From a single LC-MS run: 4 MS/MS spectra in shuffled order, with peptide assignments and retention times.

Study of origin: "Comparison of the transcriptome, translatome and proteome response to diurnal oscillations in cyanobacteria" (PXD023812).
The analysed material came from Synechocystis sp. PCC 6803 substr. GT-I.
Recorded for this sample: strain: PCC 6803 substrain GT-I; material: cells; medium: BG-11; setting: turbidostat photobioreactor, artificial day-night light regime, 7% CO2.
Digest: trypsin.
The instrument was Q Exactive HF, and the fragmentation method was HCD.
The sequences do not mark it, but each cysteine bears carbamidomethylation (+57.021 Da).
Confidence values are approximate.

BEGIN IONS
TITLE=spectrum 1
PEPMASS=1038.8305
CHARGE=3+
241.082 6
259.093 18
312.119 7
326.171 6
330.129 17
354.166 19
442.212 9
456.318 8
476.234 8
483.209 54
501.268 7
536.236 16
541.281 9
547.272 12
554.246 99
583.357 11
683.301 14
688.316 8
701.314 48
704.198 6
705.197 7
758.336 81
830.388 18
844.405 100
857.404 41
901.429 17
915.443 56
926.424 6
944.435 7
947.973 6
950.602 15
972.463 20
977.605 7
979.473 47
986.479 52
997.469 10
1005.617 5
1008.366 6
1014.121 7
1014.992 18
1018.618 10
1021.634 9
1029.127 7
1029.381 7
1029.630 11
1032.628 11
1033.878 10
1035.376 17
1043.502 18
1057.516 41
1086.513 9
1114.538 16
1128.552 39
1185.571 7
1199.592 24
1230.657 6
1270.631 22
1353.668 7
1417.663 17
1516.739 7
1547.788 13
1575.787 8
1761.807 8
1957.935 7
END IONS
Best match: [Gln->pyro-Glu]-QIEEAFGVSAAAPVGGMVM[Oxidation]AAAAAAPAEAAEEK
Reliability: very strong
Fragment annotation:
* 241.08 = internal EE-H2O
* 259.09 = internal EE
* 312.12 = internal EEA-H2O
* 326.17 = a3
* 330.13 = internal EEA
* 354.17 = b3
* 442.21 = internal PVGGM
* 476.23 = y4
* 483.21 = b4
* 536.24 = b5-H2O
* 541.28 = internal PVGGMV
* 547.27 = y5
* 554.25 = b5
* 683.30 = b6-H2O
* 701.31 = b6
* 758.34 = b7
* 844.41 = y8
* 857.40 = b8
* 915.44 = y9
* 926.42 = b9-H2O
* 944.44 = b9
* 979.47 = y21^2+
* 986.48 = y10
* 997.47 = b10-H2O
* 1014.99 = y22^2+
* 1057.52 = y11
* 1086.51 = b11
* 1128.55 = y12
* 1199.59 = y13
* 1270.63 = y14
* 1353.67 = b14
* 1417.66 = y15
* 1516.74 = y16
* 1761.81 = y19
* 1957.94 = y21
RT (min): 70.8

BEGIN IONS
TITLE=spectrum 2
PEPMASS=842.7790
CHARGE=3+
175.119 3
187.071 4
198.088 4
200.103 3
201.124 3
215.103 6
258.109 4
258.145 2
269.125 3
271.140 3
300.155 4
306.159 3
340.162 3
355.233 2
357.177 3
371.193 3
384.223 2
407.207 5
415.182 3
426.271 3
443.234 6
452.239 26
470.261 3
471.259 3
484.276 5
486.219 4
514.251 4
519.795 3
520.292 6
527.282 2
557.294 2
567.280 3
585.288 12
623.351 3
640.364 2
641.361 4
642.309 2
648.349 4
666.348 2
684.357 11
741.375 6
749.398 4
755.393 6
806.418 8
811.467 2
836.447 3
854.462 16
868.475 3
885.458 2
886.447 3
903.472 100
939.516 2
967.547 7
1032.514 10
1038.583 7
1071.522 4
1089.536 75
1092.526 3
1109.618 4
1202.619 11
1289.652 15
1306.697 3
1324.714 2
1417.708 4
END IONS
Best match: VDLGEAVGIIAAQSIGEPGTQLTMR
Reliability: very strong
Fragment annotation:
* 175.12 = y1
* 187.07 = internal GE
* 200.10 = internal AQ
* 201.12 = internal SI
* 215.10 = b2
* 258.11 = internal GEA
* 258.15 = internal SIG
* 271.14 = internal AAQ
* 300.16 = internal LGE
* 306.16 = y2
* 355.23 = internal GIIA
* 357.18 = internal GEAV
* 371.19 = internal LGEA
* 384.22 = internal IAAQ
* 407.21 = y3
* 415.18 = internal DLGE
* 443.23 = y8-H2O^2+
* 452.24 = y8^2+
* 514.25 = b5
* 520.29 = y4
* 557.29 = a6
* 567.28 = b6-H2O
* 585.29 = b6
* 648.35 = y5
* 666.35 = b7-H2O
* 684.36 = b7
* 741.38 = b8
* 749.40 = y6
* 806.42 = y7
* 836.45 = b9-H2O
* 854.46 = b9
* 885.46 = y8-H2O
* 886.45 = y8-NH3
* 903.47 = y8
* 967.55 = b10
* 1032.51 = y9
* 1038.58 = b11
* 1071.52 = y10-H2O
* 1089.54 = y10
* 1109.62 = b12
* 1202.62 = y11
* 1289.65 = y12
* 1306.70 = b14-H2O
* 1324.71 = b14
* 1417.71 = y13
RT (min): 66.9

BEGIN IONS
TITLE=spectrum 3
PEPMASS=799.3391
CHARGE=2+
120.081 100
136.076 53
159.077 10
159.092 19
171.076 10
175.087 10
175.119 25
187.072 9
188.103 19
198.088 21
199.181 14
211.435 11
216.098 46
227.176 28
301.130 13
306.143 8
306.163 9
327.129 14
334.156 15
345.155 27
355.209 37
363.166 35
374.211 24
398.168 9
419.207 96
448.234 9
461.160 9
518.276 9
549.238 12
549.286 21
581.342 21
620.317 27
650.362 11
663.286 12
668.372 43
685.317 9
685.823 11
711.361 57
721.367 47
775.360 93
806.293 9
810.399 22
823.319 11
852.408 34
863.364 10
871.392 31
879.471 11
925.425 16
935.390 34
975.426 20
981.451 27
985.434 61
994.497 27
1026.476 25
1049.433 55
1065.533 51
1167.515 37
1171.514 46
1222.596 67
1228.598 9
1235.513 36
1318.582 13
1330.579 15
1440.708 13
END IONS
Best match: NTFWNCPCVPM[Oxidation]R
Reliability: very strong
Fragment annotation:
* 120.08 = imm. F
* 159.09 = imm. W
* 175.12 = y1
* 188.10 = a2
* 198.09 = b2-H2O
* 216.10 = b2
* 345.16 = b3-H2O
* 355.21 = y3-CH4SO
* 363.17 = b3
* 419.21 = y3
* 461.16 = internal WNC
* 518.28 = y4
* 663.29 = b5
* 711.36 = y6-CH4SO
* 775.36 = y6
* 806.29 = b6-NH3
* 823.32 = b6
* 871.39 = y7-CH4SO
* 935.39 = y7
* 985.43 = y8-CH4SO
* 1049.43 = y8
* 1171.51 = y9-CH4SO
* 1235.51 = y9
* 1318.58 = y10-CH4SO
RT (min): 40.7

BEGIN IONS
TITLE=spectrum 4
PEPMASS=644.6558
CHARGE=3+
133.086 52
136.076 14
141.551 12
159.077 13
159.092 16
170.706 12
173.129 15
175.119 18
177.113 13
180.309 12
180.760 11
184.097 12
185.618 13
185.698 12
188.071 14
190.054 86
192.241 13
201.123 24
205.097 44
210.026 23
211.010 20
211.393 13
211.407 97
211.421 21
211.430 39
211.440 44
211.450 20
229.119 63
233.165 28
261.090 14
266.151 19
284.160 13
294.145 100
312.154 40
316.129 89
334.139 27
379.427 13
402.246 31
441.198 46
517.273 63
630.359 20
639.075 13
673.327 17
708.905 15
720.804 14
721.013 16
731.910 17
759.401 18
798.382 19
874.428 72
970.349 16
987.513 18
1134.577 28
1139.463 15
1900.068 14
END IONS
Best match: ENAPCLIFIDEIDAVGR
Reliability: very strong
Fragment annotation:
* 175.12 = y1
* 402.25 = y4
* 517.27 = y5
* 630.36 = y6
* 759.40 = y7
* 798.38 = b7
* 874.43 = y8
* 987.51 = y9
* 1134.58 = y10
RT (min): 65.9